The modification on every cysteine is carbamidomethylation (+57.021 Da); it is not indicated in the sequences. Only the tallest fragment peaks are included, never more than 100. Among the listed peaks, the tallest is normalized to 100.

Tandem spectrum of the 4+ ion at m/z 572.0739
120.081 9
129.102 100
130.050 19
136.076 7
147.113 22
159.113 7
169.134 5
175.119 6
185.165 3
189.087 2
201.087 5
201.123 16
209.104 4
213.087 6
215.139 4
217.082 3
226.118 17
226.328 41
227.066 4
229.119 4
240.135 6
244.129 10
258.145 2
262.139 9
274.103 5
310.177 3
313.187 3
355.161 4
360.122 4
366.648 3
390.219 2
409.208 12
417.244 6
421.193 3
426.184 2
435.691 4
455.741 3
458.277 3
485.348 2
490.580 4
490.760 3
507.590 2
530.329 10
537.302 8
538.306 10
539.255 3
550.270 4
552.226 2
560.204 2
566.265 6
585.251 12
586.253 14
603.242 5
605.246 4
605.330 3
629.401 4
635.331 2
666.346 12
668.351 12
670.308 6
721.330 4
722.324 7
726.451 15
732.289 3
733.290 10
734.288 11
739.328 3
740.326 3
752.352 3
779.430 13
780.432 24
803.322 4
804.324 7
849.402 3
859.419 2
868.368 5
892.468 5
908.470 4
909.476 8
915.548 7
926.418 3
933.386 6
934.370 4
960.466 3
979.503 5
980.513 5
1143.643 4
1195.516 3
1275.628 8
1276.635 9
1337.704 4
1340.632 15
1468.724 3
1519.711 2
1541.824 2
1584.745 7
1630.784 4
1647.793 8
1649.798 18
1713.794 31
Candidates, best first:
  EVQQIRDQHPSKIPVIIER	90%
Chemical formula: C100H169N31O30; Mass error: +0.6 ppm; Source protein: Microtubule-associated protein 1 light chain 3 alpha (Map1lc3a, Q6XVN8); Position in protein: 19-37; Species: Rattus norvegicus; Observed mass: 2284.266 Da
Annotated peaks: 175.119 [y1], 417.244 [y3], 530.329 [y4], 629.401 [y5], 726.451 [y6], 229.119 [b2], 979.503 [b8-18], 1541.824 [b13-18], 201.123 [a2], 980.513 [b8-18 M+1]

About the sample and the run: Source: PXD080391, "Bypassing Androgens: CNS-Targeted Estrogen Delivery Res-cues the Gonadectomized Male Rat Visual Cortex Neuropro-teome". Organism(s): Rattus norvegicus. Sample conditions: strain: Brown Norway; material: visual cortex; treatment: orchiectomy. Proteins were subjected to digestion with trypsin. MS used: Orbitrap Exploris 480.